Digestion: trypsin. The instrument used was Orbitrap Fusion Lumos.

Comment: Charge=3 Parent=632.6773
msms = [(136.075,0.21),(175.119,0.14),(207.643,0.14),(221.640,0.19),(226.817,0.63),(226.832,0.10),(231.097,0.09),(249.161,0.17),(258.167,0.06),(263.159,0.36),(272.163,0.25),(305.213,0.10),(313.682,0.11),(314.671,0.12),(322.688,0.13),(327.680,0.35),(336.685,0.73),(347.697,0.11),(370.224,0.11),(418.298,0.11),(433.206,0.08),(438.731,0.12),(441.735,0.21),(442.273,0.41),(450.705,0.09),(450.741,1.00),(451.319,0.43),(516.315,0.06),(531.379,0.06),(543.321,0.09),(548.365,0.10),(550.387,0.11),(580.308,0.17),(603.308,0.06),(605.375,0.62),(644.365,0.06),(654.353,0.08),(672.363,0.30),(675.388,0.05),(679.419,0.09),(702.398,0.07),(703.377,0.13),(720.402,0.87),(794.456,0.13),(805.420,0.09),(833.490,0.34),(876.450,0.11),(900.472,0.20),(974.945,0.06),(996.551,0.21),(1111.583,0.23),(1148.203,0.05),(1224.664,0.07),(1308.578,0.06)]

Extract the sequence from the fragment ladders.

The precursor's neutral mass is 1895.010 Da, given m/z 632.6773 and charge 3+.

y ions read from the C-terminal end; the starting point is water plus a proton (19.018):
y1 175.119: +156.101 = R
y ion 605.375: +430.256 = an unread stretch
y ion 720.402: +115.027 = possibly D
y ion 833.490: +113.088 = L/I
y ion 996.551: +163.061 = Y
y ion 1111.583: +115.032 = D
y ion 1224.664: +113.081 = L/I
From: last y ion; to: whole peptide (MH+); difference: 671.35 = an unread stretch

With a proton (1.007) as the starting point, the b ladder from the N-terminus reads:
b1 442.273: +441.266 = H with the terminal +304.21
b2 543.321: +101.048 = T
b3 672.363: +129.042 = E
b5 900.472: +228.109 = maybe D + L/I, or E + V, or M + P; order not shown

These steps get as far as [TMTpro]-HTELDYL[115.027 Da][430.256 Da]R, leaving the gaps open. L = Leu or Ile.

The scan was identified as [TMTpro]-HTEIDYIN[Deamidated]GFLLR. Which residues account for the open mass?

115.027: N[Deamidated], 115.027 by calculation
430.256: GFLL, 430.258 by calculation
Whole peptide: calculated 1895.011 Da, measured 1895.010.

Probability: 0.99
Peak identities: 136.075 imm. Y | 175.119 y1+ | 221.640 b1++ | 231.097 int TE | 263.159 b2-H2O++ | 272.163 b2++ | 305.213 cleaved tag | 327.680 b3-H2O++ | 336.685 b3++ | 433.206 int IN[Deamidated]GF | 441.735 b5-H2O++ | 442.273 b1+ | 450.741 b5++ | 543.321 b2+ | 605.375 y5+ | 644.365 a3+ | 654.353 b3-H2O+ | 672.363 b3+ | 703.377 y6-NH3+ | 720.402 y6+ | 833.490 y7+ | 900.472 b5+ | 996.551 y8+ | 1111.583 y9+ | 1224.664 y10+